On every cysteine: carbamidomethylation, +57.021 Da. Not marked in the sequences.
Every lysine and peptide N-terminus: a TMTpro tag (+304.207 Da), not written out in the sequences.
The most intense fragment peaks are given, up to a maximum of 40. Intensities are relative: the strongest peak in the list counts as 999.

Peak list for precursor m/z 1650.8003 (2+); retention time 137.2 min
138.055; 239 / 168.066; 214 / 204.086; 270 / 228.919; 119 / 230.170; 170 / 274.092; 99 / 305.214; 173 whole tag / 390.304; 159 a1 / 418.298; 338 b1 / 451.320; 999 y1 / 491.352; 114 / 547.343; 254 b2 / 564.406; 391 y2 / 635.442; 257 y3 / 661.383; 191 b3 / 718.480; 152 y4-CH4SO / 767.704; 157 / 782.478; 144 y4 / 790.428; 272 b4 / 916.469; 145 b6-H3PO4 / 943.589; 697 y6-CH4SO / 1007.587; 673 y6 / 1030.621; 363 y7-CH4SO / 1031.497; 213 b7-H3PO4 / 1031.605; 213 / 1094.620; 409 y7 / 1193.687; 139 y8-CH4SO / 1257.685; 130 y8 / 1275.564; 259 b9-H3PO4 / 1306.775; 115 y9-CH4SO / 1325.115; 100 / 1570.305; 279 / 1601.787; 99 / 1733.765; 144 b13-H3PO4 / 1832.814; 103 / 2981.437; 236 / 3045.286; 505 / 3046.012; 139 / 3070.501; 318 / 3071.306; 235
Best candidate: LENEGS(+79.97)DEDIETDVLYSPQM(+15.99)ALK
Reliability: 99%
Lower-ranked matches: nothing close
Modified residues: phosphorylation on S6 and oxidation on M20; Molecular formula: C126[13C]14H225N28[15N]4O54PS; Precursor mass error: +6.3 ppm; Share of listed intensity explained: 65%; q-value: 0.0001; Source protein: Protein O-GlcNAcase (Oga, Q9EQQ9); Location: 359-381

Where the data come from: The specimen is from Mus musculus. Sample conditions: material: whole brain; time: postnatal day 21; extract: phosphopeptide immunoaffinity enrichment. Protease: trypsin. Instrument: Orbitrap Fusion, HCD.